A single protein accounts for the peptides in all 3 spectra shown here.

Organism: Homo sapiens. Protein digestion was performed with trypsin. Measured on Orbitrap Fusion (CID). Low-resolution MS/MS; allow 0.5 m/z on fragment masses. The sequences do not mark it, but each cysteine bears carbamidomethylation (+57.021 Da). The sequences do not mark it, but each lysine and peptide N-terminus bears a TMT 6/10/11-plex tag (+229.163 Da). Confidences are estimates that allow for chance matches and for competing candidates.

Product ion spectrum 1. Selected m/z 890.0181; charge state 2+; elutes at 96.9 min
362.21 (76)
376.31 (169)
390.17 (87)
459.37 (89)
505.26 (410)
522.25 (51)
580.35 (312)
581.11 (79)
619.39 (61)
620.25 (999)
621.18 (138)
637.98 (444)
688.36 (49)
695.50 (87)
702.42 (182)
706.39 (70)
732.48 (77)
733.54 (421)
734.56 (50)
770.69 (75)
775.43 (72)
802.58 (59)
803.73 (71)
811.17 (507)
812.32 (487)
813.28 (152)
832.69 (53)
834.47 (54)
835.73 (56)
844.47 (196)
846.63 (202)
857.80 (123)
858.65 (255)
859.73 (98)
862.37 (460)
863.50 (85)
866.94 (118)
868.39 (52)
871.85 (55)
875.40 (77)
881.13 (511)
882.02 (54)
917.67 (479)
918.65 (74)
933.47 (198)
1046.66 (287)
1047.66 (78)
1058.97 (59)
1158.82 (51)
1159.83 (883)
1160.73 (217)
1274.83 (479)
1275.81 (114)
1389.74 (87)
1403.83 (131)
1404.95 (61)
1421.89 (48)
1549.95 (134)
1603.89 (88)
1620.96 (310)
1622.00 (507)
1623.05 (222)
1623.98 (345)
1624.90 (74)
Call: CDDLEALKK
Reliability: 0.99
Not ruled out: nothing close
Ion assignments: 620.25 -> b3, 1159.83 -> y6, 881.13 -> prec-18^2+, 917.67 -> y4, 1274.83 -> y7, 862.37 -> b5, 637.98 -> y7^2+, 733.54 -> y2, 505.26 -> b2, 580.35 -> y6^2+, 1046.66 -> y5, 1160.73 -> y6 13C, 846.63 -> y3, 933.47 -> b6, 844.47 -> b5-18, 702.42 -> b8^2+, 376.31 -> y1, 621.18 -> b3 13C, 1403.83 -> b8, 1275.81 -> y7 13C, 459.37 -> y4^2+, 390.17 -> b1, 1389.74 -> y8, 695.50 -> y8^2+, 863.50 -> b5 13C, 1047.66 -> y5 13C, 362.21 -> a1, 918.65 -> y4 13C, 1404.95 -> b8 13C, 834.47 -> a5, 734.56 -> y2 13C

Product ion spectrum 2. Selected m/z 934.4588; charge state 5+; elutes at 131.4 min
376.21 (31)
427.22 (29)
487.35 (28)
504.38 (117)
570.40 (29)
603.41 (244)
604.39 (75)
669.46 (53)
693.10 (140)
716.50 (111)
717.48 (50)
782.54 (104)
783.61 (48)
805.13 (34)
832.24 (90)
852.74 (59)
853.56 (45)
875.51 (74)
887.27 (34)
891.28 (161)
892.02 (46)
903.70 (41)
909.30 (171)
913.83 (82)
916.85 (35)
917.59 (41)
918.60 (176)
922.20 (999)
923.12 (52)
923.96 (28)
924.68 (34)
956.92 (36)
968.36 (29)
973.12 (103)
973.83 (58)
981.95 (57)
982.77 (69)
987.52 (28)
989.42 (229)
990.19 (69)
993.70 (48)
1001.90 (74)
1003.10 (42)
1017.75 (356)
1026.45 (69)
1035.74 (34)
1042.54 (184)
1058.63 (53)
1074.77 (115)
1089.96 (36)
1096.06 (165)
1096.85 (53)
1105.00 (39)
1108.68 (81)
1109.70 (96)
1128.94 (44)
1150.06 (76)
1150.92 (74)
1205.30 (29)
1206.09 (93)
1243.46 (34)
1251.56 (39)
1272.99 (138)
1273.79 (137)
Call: LGGIVLPNDGQCHLENNM[+15.9949]YTM[+15.9949]SHYYDYPSIAHLVQK
Reliability: 0.99
Not ruled out: nothing close
Ion assignments: 603.41 -> y3, 989.42 -> y22^3+, 693.10 -> y10^2+, 504.38 -> y2, 716.50 -> y4, 782.54 -> b6, 832.24 -> y12^2+, 913.83 -> y13^2+, 1108.68 -> b9, 604.39 -> y3 13C, 669.46 -> b5, 717.48 -> y4 13C, 993.70 -> b8, 783.61 -> b6 13C, 924.68 -> y6, 376.21 -> y1, 570.40 -> b4, 487.35 -> y2-17

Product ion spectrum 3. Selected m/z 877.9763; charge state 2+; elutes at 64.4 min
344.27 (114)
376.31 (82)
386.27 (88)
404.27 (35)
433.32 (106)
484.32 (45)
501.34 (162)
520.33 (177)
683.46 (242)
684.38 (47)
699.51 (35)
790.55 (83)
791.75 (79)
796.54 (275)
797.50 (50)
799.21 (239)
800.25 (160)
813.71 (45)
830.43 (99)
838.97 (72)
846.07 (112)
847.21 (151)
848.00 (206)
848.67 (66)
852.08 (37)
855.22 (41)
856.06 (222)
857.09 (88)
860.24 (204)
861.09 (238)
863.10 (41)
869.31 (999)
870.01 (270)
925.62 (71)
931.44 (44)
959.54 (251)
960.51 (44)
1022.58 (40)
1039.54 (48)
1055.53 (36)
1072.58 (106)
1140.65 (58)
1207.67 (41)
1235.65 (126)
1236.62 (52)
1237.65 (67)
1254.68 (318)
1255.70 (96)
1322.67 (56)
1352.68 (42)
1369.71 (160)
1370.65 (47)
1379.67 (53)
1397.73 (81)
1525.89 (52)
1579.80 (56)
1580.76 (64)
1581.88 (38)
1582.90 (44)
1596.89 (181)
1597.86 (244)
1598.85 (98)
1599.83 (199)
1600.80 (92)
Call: RDNTNEIYSGK
Reliability: 0.99
Not ruled out: nothing close
Ion assignments: 869.31 -> prec-18^2+, 1254.68 -> y9, 796.54 -> y5, 959.54 -> b6, 683.46 -> y4, 520.33 -> y3, 501.34 -> b2, 1369.71 -> y10, 1235.65 -> b8, 1072.58 -> b7, 433.32 -> y2, 830.43 -> b5, 1255.70 -> y9 13C, 386.27 -> b1, 376.31 -> y1, 925.62 -> y6, 1237.65 -> y9-17, 1140.65 -> y8, 1322.67 -> b9, 1379.67 -> b10, 797.50 -> y5 13C, 1039.54 -> y7, 684.38 -> y4 13C, 1370.65 -> y10 13C, 484.32 -> b2-17, 931.44 -> a6, 960.51 -> b6 13C, 1352.68 -> y10-17, 1207.67 -> a8, 1022.58 -> y7-17, 1055.53 -> b7-17, 699.51 -> b4-17

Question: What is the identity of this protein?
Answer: Integrin beta-1 (ITGB1, P05556).

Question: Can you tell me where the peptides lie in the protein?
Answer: CDDLEALKK (64-72), LGGIVLPNDGQCHLENNMYTMSHYYDYPSIAHLVQK (290-325), RDNTNEIYSGK (541-551).

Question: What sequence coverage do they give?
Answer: Out of 798 residues, 56; that is 7%.